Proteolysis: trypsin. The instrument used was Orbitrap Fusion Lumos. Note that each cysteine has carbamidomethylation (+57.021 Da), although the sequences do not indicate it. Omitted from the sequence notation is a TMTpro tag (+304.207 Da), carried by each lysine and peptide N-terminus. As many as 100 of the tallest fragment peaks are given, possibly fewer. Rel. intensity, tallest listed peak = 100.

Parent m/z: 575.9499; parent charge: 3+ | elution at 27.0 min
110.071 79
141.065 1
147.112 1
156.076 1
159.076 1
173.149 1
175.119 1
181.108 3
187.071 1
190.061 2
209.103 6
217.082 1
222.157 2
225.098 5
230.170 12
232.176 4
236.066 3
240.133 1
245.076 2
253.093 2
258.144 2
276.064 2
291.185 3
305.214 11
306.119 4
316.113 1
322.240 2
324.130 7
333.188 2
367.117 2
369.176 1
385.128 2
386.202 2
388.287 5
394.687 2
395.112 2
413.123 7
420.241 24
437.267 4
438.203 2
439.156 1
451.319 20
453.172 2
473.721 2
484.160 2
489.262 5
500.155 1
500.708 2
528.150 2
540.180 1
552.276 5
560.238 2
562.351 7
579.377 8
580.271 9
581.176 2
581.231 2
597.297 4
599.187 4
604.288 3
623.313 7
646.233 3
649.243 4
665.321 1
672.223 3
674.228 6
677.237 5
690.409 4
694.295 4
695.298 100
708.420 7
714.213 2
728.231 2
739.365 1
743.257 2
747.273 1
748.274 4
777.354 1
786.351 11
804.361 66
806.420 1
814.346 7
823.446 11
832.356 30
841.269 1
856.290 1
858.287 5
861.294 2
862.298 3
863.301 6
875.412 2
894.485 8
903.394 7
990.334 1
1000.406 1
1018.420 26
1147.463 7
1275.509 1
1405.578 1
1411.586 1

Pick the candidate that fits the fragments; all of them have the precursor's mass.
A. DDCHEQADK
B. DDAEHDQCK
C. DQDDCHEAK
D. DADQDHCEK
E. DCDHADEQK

The answer is DCDHADEQK, option E. Series b and y, matched ions: 6 for A, 3 for B, 3 for C, 3 for D and 13 for E.

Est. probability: 99%
Marked peaks: 110.07 imm. H; 159.08 AD-CO internal; 181.11 HA-CO internal; 187.07 AD internal; 209.10 HA internal; 217.08 DE-CO internal; 225.10 DH-CO internal; 245.08 DE internal; 253.09 DH internal; 276.06 CD internal; 305.21 intact tag; 316.11 ADE internal; 324.13 DHA internal; 413.12 CDH internal; 420.24 b1; 439.16 DHAD internal; 451.32 y1; 453.17 HADE internal; 484.16 CDHA internal; 500.71 b6-H2O++; 552.28 a2; 562.35 y2-NH3; 579.38 y2; 580.27 b2; 690.41 y3-H2O; 695.30 b3; 708.42 y3; 804.36 a4; 806.42 y4-NH3; 814.35 b4-H2O; 823.45 y4; 832.36 b4; 894.49 y5; 903.39 b5; 1000.41 b6-H2O; 1018.42 b6; 1147.46 b7; 1275.51 b8